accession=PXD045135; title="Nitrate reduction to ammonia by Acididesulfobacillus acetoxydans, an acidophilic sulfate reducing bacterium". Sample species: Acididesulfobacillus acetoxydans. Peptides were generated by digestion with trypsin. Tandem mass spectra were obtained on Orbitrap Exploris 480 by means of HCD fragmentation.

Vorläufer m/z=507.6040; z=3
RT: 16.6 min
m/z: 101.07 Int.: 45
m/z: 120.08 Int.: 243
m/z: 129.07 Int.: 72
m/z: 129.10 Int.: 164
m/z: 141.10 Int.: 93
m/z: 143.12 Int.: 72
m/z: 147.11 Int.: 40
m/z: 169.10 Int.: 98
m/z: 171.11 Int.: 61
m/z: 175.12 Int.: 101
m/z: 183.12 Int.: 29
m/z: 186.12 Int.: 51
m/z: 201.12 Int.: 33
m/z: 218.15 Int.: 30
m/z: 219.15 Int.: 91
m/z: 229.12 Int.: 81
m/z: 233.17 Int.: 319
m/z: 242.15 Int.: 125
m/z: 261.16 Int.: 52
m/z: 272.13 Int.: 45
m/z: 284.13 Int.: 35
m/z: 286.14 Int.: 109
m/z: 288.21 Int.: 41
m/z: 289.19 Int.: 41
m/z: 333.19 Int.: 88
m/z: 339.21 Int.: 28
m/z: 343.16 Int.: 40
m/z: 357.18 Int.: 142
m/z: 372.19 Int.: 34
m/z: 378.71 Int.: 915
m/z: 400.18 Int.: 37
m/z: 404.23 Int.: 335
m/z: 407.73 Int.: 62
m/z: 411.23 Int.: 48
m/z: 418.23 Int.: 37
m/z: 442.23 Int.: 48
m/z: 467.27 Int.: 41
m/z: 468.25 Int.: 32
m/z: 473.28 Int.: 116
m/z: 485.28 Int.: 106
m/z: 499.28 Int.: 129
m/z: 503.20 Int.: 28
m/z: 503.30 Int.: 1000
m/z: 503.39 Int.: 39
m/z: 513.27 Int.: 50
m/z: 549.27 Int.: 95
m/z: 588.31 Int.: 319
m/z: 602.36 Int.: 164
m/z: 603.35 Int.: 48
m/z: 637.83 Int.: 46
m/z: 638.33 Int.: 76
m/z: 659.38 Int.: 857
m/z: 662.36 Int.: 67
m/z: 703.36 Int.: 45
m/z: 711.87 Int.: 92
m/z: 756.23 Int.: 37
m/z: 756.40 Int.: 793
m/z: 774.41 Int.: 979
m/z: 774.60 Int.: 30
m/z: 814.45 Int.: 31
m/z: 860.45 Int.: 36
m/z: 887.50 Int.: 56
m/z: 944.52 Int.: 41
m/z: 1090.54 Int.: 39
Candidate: VFGKGNAGQIMEAAK - 90%
PTMs: none; Molecular formula: C66H109N19O20S; Error: +5.6 ppm; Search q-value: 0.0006; Species: Acididesulfobacillus acetoxydans; Measured neutral mass: 1519.790 Da; Order taken from the database: V1-F2, G3-Q9
Peak assignments: 101.07: Imm-Q, 120.08: Imm-F, 129.10: y1-H2O, 147.11: y1, 201.12: y2-NH3, 218.15: y2, 219.15: a2, 289.19: y3, 418.23: y4, 549.27: y5, 637.83: y13^2, 662.36: y6
Probable co-eluting peptide: AGLDGVVASAR, 2+, precursor 508.28. Ions: 129.07: b2, 175.12: y1, 242.15: b3, 333.19: y3, 404.23: y4, 503.30: y5, 513.27: b6, 602.36: y6, 659.38: y7, 774.41: y8, 887.50: y9, 944.52: y10